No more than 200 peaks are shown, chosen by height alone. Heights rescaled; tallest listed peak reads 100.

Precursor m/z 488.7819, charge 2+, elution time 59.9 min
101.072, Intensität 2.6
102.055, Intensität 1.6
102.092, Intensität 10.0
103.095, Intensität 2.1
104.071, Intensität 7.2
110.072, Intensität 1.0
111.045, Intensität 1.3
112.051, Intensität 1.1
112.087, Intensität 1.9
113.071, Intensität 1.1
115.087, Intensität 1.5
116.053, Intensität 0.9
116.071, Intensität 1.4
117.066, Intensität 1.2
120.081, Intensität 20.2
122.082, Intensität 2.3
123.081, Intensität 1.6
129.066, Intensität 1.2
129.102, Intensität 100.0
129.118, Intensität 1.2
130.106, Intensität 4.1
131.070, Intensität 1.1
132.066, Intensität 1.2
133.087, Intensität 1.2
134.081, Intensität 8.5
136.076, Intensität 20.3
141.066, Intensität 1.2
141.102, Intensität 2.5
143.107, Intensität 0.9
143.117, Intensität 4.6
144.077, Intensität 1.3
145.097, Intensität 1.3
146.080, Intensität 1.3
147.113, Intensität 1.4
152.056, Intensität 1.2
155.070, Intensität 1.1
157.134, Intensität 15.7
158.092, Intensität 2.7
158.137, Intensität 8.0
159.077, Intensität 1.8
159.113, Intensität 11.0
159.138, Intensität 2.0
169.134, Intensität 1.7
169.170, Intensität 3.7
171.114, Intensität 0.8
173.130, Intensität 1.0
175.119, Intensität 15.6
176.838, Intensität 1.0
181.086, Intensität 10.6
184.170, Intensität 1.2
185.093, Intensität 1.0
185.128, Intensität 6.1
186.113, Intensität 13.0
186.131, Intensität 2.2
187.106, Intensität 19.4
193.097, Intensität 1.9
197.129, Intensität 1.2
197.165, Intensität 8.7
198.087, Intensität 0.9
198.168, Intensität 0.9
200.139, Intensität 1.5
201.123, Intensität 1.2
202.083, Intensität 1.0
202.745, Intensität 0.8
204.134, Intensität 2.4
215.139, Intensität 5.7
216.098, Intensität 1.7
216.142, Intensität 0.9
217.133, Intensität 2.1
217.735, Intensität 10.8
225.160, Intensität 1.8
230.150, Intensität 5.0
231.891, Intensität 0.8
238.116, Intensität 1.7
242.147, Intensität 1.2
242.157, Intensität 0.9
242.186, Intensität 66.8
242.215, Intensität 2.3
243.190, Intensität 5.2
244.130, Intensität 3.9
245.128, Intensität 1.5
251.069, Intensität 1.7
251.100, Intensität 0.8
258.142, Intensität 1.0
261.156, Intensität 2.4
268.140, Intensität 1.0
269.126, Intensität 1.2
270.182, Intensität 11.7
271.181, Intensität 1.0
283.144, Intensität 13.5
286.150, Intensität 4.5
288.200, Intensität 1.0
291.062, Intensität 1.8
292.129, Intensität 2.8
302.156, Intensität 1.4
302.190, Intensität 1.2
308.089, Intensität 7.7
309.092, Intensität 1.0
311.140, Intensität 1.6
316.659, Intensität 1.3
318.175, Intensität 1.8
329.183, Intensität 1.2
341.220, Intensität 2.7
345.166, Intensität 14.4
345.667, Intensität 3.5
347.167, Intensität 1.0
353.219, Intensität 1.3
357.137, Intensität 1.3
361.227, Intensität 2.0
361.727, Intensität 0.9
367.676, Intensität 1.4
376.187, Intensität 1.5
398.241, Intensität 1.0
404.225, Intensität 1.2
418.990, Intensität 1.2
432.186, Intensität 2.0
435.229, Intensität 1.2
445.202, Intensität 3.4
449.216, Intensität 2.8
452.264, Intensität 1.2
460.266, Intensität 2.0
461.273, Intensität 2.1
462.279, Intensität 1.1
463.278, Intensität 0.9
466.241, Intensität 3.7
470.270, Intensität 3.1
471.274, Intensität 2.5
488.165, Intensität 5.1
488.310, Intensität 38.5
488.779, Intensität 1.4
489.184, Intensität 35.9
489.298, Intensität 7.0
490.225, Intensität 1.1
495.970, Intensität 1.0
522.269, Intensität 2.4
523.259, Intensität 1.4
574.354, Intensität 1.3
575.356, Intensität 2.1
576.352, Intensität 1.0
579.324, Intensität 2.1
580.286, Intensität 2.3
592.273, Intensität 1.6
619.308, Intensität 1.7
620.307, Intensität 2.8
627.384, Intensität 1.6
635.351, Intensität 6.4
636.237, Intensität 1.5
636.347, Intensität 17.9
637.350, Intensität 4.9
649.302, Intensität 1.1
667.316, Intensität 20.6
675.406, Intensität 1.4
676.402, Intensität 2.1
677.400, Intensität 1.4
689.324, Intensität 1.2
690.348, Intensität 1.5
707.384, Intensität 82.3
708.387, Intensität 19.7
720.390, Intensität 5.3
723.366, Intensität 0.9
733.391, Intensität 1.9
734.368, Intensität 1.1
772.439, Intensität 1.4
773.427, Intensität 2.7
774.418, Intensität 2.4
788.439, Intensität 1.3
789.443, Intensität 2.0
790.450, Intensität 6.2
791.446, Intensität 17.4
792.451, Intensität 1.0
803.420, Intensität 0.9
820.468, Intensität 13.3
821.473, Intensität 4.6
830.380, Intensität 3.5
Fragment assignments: 175.119 y1, 466.241 y3, 579.324 y4, 636.347 y5, 707.384 y6, 820.468 y7, 270.182 b2, 341.220 b3, 398.241 b4, 158.092 y1-NH3, 286.150 y2-NH3, 449.216 y3-NH3, 129.102 a1, 242.186 a2, 488.779 precursor++, 129.066 internal AG, 143.117 internal GL-CO, 157.134 internal IA-CO, 171.114 internal GL, 185.128 internal IA, 292.129 internal YQ, 101.072 imm. Q, 112.087 imm. R-NH3, 136.076 imm. Y, 130.106 a1 iso1, 243.190 a2 iso1, 637.350 y5 iso1, 708.387 y6 iso1, 821.473 y7 iso1
Shortlist:
#1 (+57.02)-VIAGLYQR (probable)
Modified residues: carbamidomethylation on the N-terminus | Precursor mass error: -0.9 ppm | Bond coverage: 6 of 7 | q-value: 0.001 | From protein: DNA-dependent protein kinase catalytic subunit (PRKDC, P78527) | Protein positions: 3373-3380 | Order taken from the database: Y6-Q7

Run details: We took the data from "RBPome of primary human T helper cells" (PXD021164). Sample origin: Homo sapiens. Recorded for this sample: material: CD4+ T helper cells (TH0 culture); treatment: UV crosslinking; extract: oligo-dT RNA interactome capture eluate, RNase treated. Digestion of the proteins employed trypsin. For these measurements the instrument was Q Exactive HF and fragmentation was done by HCD.